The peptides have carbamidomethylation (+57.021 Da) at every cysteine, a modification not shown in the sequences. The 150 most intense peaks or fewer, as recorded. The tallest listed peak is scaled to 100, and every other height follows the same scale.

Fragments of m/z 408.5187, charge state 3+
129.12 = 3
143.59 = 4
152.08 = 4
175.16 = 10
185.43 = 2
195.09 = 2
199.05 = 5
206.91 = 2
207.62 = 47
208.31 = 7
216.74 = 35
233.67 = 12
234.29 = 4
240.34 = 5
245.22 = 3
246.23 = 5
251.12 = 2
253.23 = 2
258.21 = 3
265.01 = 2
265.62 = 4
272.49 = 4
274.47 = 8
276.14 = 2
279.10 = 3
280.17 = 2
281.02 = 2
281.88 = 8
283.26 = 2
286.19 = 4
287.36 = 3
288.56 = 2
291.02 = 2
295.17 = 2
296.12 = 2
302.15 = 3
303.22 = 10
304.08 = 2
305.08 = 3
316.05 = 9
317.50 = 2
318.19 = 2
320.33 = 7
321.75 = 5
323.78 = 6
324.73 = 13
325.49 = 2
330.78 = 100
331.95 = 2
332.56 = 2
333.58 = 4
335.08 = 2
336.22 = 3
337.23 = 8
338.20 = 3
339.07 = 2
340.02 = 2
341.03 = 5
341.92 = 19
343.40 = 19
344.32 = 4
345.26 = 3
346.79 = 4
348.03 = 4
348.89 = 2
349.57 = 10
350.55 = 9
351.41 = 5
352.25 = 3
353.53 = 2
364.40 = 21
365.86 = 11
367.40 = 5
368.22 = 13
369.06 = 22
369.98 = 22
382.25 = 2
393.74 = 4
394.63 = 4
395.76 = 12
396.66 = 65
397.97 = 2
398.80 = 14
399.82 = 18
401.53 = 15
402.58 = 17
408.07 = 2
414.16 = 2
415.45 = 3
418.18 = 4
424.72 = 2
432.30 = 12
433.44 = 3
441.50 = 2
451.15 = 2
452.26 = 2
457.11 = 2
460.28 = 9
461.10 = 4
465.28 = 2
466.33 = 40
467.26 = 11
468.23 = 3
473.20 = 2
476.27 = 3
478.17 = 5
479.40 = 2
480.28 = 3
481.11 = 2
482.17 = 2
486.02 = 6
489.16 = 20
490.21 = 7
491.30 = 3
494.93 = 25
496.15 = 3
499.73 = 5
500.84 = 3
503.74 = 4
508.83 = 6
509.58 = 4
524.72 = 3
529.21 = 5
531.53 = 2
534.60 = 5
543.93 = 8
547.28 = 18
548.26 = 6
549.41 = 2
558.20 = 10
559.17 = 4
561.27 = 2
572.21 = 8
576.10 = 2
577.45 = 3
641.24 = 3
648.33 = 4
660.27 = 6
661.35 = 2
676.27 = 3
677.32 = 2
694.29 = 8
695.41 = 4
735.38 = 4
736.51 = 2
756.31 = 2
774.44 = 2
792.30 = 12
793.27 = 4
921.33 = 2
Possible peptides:
1. HS[+79.9663]LASTDEKR 0.99
Mods: phosphorylation on S2
Share of listed intensity explained: 30%
Bond coverage: 9 of 9
Fragment ions:
- 175.16: y1
- 216.74: y3^2 or y5^3
- 274.47: y4^2
- 303.22: y2
- 305.08: b2
- 324.73: y5^2
- 368.22: y6^2
- 396.66: b7^2
- 402.58: prec-18^3
- 418.18: b3
- 432.30: y3
- 433.44: y3 iso1
- 460.28: y8^2
- 489.16: b4
- 490.21: b4 iso1
- 494.93: y9-98^2
- 543.93: y9^2
- 547.28: y4
- 548.26: y4 iso1
- 558.20: b5-18
- 559.17: b5-18 iso1
- 648.33: y5
- 735.38: y6
- 736.51: y6 iso1
- 792.30: b7
- 793.27: b7 iso1

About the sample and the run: Sample from Mus musculus. Sample conditions: strain: JAWS II; extract: TiO2 phosphopeptide enrichment. The mass spectrometer was LTQ Orbitrap Elite. Fragment masses are of low resolution, good to about 0.5 m/z.